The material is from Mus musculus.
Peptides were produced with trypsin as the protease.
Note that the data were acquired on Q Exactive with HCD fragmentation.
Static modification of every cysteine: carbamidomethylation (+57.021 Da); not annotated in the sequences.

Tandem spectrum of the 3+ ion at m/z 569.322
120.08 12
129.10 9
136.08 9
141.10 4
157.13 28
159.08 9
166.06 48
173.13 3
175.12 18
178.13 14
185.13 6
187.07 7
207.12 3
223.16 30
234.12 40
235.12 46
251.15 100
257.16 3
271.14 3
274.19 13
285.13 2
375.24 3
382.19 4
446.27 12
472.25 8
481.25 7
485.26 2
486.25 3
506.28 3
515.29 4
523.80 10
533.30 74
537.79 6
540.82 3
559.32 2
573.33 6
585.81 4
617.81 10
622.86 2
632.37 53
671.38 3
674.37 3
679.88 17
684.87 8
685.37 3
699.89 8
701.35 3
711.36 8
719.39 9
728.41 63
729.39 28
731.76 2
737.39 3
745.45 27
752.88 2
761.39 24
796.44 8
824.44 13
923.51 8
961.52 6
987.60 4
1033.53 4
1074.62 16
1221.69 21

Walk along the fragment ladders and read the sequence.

The precursor m/z of 569.322 at charge 3+ translates to a neutral mass of 1704.944 Da.

y ladder (C-terminus first), start = water + proton (19.018):
y1 175.12: +156.10 = R
y2 274.19: +99.07 = V
y3 375.24: +101.05 = T
y4 446.27: +71.03 = A
y5 533.30: +87.03 = S
y6 632.37: +99.07 = V
y7 745.45: +113.08 = L/I
y ion 987.60: +242.15 = possibly K + N
y ion 1074.62: +87.02 = S
y ion 1221.69: +147.07 = F
Remaining mass between the last y ion and MH+: 484.26 = a gap, left open

b ladder from the N-terminus, baseline proton = 1.007:
b2 251.15: +250.14 = possibly H + L/I
b4 485.26: +234.11 = possibly A + Y, or F + S, or H + P

These steps get as far as {250.14}{234.11}FS{242.15}LVSATVR, leaving the gaps open. Any L could be I.

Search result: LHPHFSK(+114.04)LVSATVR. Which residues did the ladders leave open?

LH accounts for the 250.14 gap (calc. 250.143).
PH accounts for the 234.11 gap (calc. 234.112).
K(+114.04) accounts for the 242.15 gap (calc. 242.138).
Its calculated mass is 1704.942 Da, and the precursor gives 1704.944.

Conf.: confident
Interpreted peaks: Imm-F (120.08) | internal-SA (159.08) | y1 (175.12) | internal-HP-CO (207.12) | a2 (223.16) | internal-HP (235.12) | b2 (251.15) | y2-NH3 (257.16) | y2 (274.19) | internal-HF (285.13) | y3 (375.24) | internal-PHF (382.19) | y4 (446.27) | b7-H2O^2 (472.25) | b7^2 (481.25) | b4 (485.26) | y5-H2O (515.29) | y5 (533.30) | b8^2 (537.79) | y6 (632.37) | y11^2 (679.88) | b6-H2O (701.35) | internal-PHFSK(+114.04) (711.36) | y12-H2O^2 (719.39) | y12^2 (728.41) | y7 (745.45) | internal-PHFSK(+114.04)L (824.44) | y8 (987.60) | y9 (1074.62) | y10 (1221.69)